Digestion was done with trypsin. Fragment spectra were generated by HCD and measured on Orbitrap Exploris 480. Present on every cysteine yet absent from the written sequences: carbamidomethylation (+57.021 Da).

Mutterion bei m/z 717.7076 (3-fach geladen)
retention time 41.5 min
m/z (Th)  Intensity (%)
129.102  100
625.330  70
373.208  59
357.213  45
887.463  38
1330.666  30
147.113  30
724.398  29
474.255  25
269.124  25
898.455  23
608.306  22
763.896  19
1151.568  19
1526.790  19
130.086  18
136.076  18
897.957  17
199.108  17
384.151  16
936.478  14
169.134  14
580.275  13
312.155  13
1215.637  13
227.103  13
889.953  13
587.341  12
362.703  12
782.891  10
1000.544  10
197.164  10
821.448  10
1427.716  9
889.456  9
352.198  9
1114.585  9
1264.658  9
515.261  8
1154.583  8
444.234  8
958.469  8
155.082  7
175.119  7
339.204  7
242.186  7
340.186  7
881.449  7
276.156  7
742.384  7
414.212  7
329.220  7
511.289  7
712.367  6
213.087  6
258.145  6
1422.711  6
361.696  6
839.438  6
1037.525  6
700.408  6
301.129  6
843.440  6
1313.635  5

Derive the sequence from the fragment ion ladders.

The precursor ion at m/z 717.7076 carries charge 3+, so its neutral mass is 2150.101 Da.

y ions, from the C-terminus, starting at water plus a proton (19.018):
y1 147.113: +128.095 = K
y2 276.156: +129.043 = E
y3 373.208: +97.052 = P
y4 474.255: +101.047 = T
y5 587.341: +113.086 = L/I
y6 724.398: +137.057 = H
y7 887.463: +163.065 = Y
y8 1000.544: +113.081 = L/I
y9 1114.585: +114.041 = N
y10 1215.637: +101.052 = T
y11 1330.666: +115.029 = D
y13 1526.790: +196.124 = a mass that would fit P + V
Whole peptide (MH+) minus the last y ion: 624.32 = a stretch that the mass alone does not identify

Here is the b series, read from the N-terminus and starting from a proton (1.007):
b2 242.186: +241.179 = a mass that would fit K + L/I
b3 357.213: +115.027 = D
b5 511.289: +154.076 = a mass that would fit G + P
b6 625.330: +114.041 = N
b8 821.448: +196.118 = a mass that would fit P + V
b9 936.478: +115.030 = D
b10 1037.525: +101.047 = T
b11 1151.568: +114.043 = N
b12 1264.658: +113.090 = L/I
b13 1427.716: +163.058 = Y

Together the steps give [241.179]D[154.076]N[196.118]DTNLYHLTPEK, with each open stretch written as its mass. Leu and Ile weigh the same, so both are written L.

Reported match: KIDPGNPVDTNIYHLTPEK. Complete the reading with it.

- KI: calculated 241.179, observed 241.179
- PG: calculated 154.074, observed 154.076
- PV: calculated 196.121, observed 196.118
The whole peptide comes to 2150.101 Da, against 2150.101 measured.

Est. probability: 99%
Peak assignments:
m/z 129.102: y1-H2O
m/z 130.086: y1-NH3
m/z 136.076: Y immonium
m/z 147.113: y1
m/z 155.082: PG internal
m/z 199.108: TP internal
m/z 213.087: DP internal
m/z 227.103: PE internal
m/z 242.186: b2
m/z 258.145: y2-H2O
m/z 269.124: PGN internal
m/z 276.156: y2
m/z 301.129: YH internal
m/z 312.155: PVD internal
m/z 329.220: a3
m/z 339.204: b3-H2O
m/z 340.186: b3-NH3
m/z 352.198: HLT internal
m/z 357.213: b3
m/z 361.696: b7^2+
m/z 362.703: y6^2+
m/z 373.208: y3
m/z 384.151: DPGN internal
m/z 414.212: IYH internal
m/z 444.234: y7^2+
m/z 474.255: y4
m/z 511.289: b5
m/z 515.261: YHLT internal
m/z 580.275: PGNPVD internal
m/z 587.341: y5
m/z 608.306: b6-NH3
m/z 625.330: b6
m/z 724.398: y6
m/z 763.896: y13^2+
m/z 782.891: b14^2+
m/z 821.448: b8
m/z 839.438: b15^2+
m/z 881.449: b16-NH3^2+
m/z 887.463: y7
m/z 889.953: b16^2+
m/z 897.957: y16^2+
m/z 898.455: y16^2+ isotope
m/z 936.478: b9
m/z 1000.544: y8
m/z 1037.525: b10
m/z 1114.585: y9
m/z 1151.568: b11
m/z 1215.637: y10
m/z 1264.658: b12
m/z 1313.635: y11-NH3
m/z 1330.666: y11
m/z 1427.716: b13
m/z 1526.790: y13